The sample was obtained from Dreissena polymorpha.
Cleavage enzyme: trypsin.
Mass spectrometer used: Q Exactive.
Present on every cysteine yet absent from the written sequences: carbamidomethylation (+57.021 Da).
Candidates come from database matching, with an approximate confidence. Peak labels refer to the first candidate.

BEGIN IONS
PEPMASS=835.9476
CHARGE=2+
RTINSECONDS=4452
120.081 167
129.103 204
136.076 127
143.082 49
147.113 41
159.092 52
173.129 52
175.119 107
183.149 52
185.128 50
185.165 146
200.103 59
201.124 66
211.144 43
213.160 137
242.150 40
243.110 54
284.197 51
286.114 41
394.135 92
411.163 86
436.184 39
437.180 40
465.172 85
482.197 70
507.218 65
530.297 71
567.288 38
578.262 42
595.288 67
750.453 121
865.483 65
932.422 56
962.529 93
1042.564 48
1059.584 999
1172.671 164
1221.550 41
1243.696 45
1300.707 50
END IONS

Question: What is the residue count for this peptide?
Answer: Length: 16 residues.

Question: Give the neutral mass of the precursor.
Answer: 1669.881 Da, i.e. (m/z − 1.00728) × 2.

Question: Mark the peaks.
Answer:
y(1): 175.119
y(6): 750.453
y(7): 865.483
y(8): 962.529
y(9): 1059.584
y(9) 2+: 530.297
y(10): 1172.671
y(11): 1243.696
b(2): 143.082
y(9)-NH3: 1042.564
b(5)-NH3: 411.163
b(6)-NH3: 482.197
b(7)-NH3: 595.288
internal LP-CO: 183.149
internal AL: 185.128
internal LP: 211.144
internal GAL: 242.150
internal NGA: 243.110
internal NNG: 286.114
immonium F: 120.081

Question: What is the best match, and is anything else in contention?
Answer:
1. AANNGALPPDLTFITR	almost certain